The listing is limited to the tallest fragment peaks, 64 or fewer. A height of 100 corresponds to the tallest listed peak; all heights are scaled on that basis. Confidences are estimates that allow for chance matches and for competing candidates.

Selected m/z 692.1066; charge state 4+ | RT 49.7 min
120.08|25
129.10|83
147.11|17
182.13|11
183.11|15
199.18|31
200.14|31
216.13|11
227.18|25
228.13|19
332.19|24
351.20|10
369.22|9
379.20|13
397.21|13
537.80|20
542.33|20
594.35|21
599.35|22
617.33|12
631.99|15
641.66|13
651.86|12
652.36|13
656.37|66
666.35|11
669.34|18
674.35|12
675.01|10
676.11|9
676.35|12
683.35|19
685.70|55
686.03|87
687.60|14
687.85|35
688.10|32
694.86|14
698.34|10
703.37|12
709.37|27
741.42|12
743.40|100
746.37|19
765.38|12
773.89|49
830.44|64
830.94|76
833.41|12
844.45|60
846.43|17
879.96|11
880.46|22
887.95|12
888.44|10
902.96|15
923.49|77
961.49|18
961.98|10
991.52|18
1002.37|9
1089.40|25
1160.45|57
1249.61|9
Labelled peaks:
120.08: immonium F
129.10: y1-H2O
147.11: y1
332.19: y3
537.80: b9^2
542.33: y5
599.35: y6
617.33: b5
656.37: y7
675.01: b17^3
676.11: parent-CH4SO^4
687.60: parent-H2O^4
687.85: parent-NH3^4
688.10: parent-NH3^4 M+1
694.86: b12^2
743.40: y8
746.37: b6
833.41: b7
844.45: y9
887.95: b15^2
902.96: y17^2
961.49: b8
991.52: y10
1249.61: y12
Top candidate: KVM[Oxidation]ELESKLNEAKEEFTSGGPLGQK, probability 0.99
Modified residues: oxidation on M3
Theoretical neutral mass: 2764.3953 Da
Bonds covered: 15 of 24
Source protein: Platelet-activating factor acetylhydrolase IB subunit beta (PAFAH1B1, P43034)
Location: 64-88
Measured neutral mass: 2764.397 Da
Residues the ladder does not order: K1-L5, N10-A12, P21-L22, G23-Q24

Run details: The sample was sourced from Homo sapiens. Enzyme used for proteolysis: trypsin. How were the ions fragmented? By HCD.